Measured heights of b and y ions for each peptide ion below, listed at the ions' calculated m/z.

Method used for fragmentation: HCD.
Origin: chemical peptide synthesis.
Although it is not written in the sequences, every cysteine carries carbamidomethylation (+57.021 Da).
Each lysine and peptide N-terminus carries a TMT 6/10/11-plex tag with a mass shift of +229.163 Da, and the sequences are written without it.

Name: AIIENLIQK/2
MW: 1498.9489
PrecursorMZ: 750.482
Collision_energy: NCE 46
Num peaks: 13
301.207 100 b1
376.276 22 y1
414.291 67 b2
504.334 20 y2
527.375 25 b3
617.418 9 y3
656.418 30 b4
730.502 3 y4
770.461 32 b5
844.545 2 y5
883.545 7 b6
973.588 1 y6
996.629 1 b7

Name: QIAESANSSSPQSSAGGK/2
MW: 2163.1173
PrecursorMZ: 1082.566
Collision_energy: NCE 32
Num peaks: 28
358.229 74 b1
376.276 16 y1
433.297 18 y2
471.313 61 b2
490.319 49 y3
542.350 42 b3
561.356 24 y4
648.388 27 y5
671.393 65 b4
735.420 30 y6
758.425 31 b5
829.462 22 b6
863.478 7 y7
903.955 4 y17++
943.505 31 b7
960.531 100 y8
1030.537 20 b8
1047.563 29 y9
1117.569 21 b9
1134.595 24 y10
1204.601 36 b10
1221.627 17 y11
1335.670 18 y12
1406.707 8 y13
1429.712 7 b12
1493.739 17 y14
1693.819 9 y16
1806.903 5 y17

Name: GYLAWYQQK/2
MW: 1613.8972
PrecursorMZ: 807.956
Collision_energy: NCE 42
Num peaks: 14
287.192 74 b1
376.276 46 y1
450.255 100 b2
504.334 25 y2
563.339 68 b3
632.393 15 y3
634.376 76 b4
795.456 16 y4
820.456 20 b5
981.536 7 y5
983.519 8 b6
1052.573 5 y6
1111.577 4 b7
1165.657 2 y7

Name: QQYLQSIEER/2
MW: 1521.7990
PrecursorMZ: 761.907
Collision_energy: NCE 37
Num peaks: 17
175.119 100 y1
304.162 100 y2
358.229 69 b1
433.204 9 y3
486.287 71 b2
546.288 8 y4
633.320 19 y5
649.351 70 b3
761.379 15 y6
874.463 20 y7
890.493 38 b5
977.525 39 b6
1037.526 26 y8
1090.609 9 b7
1165.585 31 y9
1219.652 14 b8
1348.695 19 b9

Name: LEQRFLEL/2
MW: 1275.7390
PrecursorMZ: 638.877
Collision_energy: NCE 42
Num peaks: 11
132.102 18 y1
343.254 80 b1
378.732 75 b4++
452.266 20 b5++
472.297 100 b2
508.808 14 b6++
573.329 20 b7++
600.355 34 b3
677.398 7 y5
805.457 43 y6
934.499 27 y7

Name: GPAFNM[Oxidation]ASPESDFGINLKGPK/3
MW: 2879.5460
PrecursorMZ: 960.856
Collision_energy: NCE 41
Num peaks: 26
287.192 42 b1
376.276 35 y1
384.244 7 b2
444.308 13 y4++
455.282 62 b3
473.328 50 y2
500.850 13 y5++
530.350 100 y3
557.871 17 y6++
602.350 53 b4
614.413 6 y7++
642.924 14 y8++
716.393 61 b5
773.971 4 y10++
817.488 10 y11++
863.428 6 b6
882.009 4 y12++
887.608 28 y4
930.535 18 y13++
934.465 6 b7
1000.692 7 y5
1021.497 9 b8
1114.735 16 y6
1227.819 4 y7
1284.840 5 y8
1431.909 4 y9

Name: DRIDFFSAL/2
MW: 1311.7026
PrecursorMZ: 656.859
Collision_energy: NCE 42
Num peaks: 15
132.102 12 y1
203.139 8 y2
345.197 7 b1
365.208 100 b4++
438.742 10 b5++
501.298 3 b2
512.277 9 b6++
555.793 9 b7++
591.311 2 b8++
614.382 1 b3
729.409 13 b4
876.478 3 b5
968.520 1 y8
1023.546 1 b6
1110.578 1 b7

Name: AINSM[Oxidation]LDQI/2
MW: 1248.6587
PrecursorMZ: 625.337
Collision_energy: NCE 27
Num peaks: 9
132.102 5 y1
260.160 24 y2
375.187 14 y3
414.291 9 b2
528.334 15 b3
615.366 22 b4
762.402 100 b5
875.486 51 b6
990.513 58 b7

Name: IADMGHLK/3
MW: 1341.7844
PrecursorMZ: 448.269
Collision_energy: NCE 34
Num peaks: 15
313.713 29 y3++
342.224 9 y4++
343.254 8 b1
376.276 80 y1
407.744 14 y5++
414.291 7 b2
427.723 16 b6++
489.360 100 y2
500.776 5 y7++
529.318 83 b3
626.419 8 y3
660.359 22 b4
683.440 8 y4
717.380 89 b5
854.439 5 b6

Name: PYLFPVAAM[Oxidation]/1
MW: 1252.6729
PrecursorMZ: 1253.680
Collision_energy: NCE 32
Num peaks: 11
166.053 1 y1
308.127 2 y3
490.286 30 b2
504.249 7 y5
603.370 79 b3
651.317 2 y6
750.439 100 b4
847.492 6 b5
946.560 18 b6
1017.597 16 b7
1088.634 9 b8